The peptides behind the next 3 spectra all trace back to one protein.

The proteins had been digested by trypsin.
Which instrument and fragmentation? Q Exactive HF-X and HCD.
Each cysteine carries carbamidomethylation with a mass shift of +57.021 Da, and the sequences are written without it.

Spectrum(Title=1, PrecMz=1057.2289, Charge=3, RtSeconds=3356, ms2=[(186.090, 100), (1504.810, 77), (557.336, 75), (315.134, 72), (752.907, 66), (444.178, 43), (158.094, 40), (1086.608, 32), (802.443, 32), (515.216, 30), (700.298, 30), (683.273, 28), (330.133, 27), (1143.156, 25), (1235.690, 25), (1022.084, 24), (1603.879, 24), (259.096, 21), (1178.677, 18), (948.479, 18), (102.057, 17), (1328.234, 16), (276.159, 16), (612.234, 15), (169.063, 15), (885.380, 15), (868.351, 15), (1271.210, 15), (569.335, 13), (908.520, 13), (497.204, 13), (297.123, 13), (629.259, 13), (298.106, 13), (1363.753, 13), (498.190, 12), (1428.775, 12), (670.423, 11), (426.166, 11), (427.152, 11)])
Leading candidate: NAEEANANAIEGGILVVPTTDKEYLPAIEK
Conf.: 0.99
Other contenders: n/a
Labelled peaks: 102.06 (imm E), 158.09 (a2), 169.06 (b2-NH3), 186.09 (b2), 259.10 (internal EE), 276.16 (y2), 297.12 (b3-H2O), 298.11 (b3-NH3), 315.13 (b3), 330.13 (internal AEE), 426.17 (b4-H2O), 427.15 (b4-NH3), 444.18 (b4), 497.20 (b5-H2O), 498.19 (b5-NH3), 515.22 (b5), 557.34 (y5), 612.23 (b6-NH3), 629.26 (b6), 670.42 (y6), 683.27 (b7-NH3), 700.30 (b7), 752.91 (y13++), 802.44 (y14++), 868.35 (b9-NH3), 885.38 (b9), 908.52 (y16++), 1022.08 (y19++), 1086.61 (y20++), 1143.16 (y21++), 1178.68 (y22++), 1235.69 (y23++), 1271.21 (y24++), 1328.23 (y25++), 1363.75 (y26++), 1504.81 (y13), 1603.88 (y14)

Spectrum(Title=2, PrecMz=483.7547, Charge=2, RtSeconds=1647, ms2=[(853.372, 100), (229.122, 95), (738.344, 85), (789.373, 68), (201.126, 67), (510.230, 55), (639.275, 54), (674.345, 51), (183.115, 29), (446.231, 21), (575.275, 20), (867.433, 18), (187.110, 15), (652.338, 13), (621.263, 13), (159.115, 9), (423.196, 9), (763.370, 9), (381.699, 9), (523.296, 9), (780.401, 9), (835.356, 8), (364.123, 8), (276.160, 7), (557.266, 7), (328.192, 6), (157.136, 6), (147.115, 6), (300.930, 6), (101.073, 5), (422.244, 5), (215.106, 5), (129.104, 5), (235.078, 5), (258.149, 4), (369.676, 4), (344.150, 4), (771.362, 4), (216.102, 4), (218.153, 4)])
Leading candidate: VSQETGFAK
Conf.: 0.99
Other contenders: n/a
Labelled peaks: 101.07 (imm Q), 129.10 (y1-H2O), 147.12 (y1), 159.12 (a2), 187.11 (b2), 201.13 (y2-NH3), 218.15 (y2), 381.70 (y7-H2O++), 422.24 (y4), 523.30 (y5), 652.34 (y6), 763.37 (y7-NH3), 780.40 (y7), 867.43 (y8)
Probably co-isolated: IDVESM[+15.9949]EK, charge 2, m/z 483.73; its peaks: 229.12 (b2), 276.16 (y2), 328.19 (b3), 423.20 (y3), 510.23 (y4), 639.28 (y5), 738.34 (y6), 853.37 (y7)

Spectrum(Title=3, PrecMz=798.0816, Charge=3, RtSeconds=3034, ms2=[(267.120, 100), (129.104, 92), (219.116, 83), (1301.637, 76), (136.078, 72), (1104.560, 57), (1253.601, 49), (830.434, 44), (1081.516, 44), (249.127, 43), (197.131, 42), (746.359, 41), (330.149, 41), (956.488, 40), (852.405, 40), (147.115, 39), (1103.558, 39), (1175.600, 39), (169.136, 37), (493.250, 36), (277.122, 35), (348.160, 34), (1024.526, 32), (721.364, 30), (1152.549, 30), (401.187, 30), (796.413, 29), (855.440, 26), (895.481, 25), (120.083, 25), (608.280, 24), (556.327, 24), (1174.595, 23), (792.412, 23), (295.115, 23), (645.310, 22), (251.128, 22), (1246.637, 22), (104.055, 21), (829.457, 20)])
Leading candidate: KCNELGKPVITATQMLDSMQK
Conf.: 0.99
Other contenders: n/a
Labelled peaks: 104.06 (imm M), 129.10 (y1-H2O), 147.12 (y1), 493.25 (y4), 608.28 (y5), 645.31 (b5), 721.36 (y6), 792.41 (prec-NH3+++), 830.43 (b7), 852.41 (y7), 1081.52 (y9), 1152.55 (y10), 1253.60 (y11)
Probably co-isolated: YMGGYEVCYNLVK, charge 2, m/z 798.38; its peaks: 295.12 (b2), 796.41 (y6), 895.48 (y7), 1024.53 (y8), 1301.64 (y11)

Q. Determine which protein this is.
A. Pyruvate kinase (pyk, A0AAW9JYQ7, Carnobacterium maltaromaticum).

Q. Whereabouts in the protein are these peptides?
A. KCNELGKPVITATQMLDSMQK (266-286), VSQETGFAK (437-445), NAEEANANAIEGGILVVPTTDKEYLPAIEK (496-525).

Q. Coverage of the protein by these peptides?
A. 60 out of 585 residues (10%).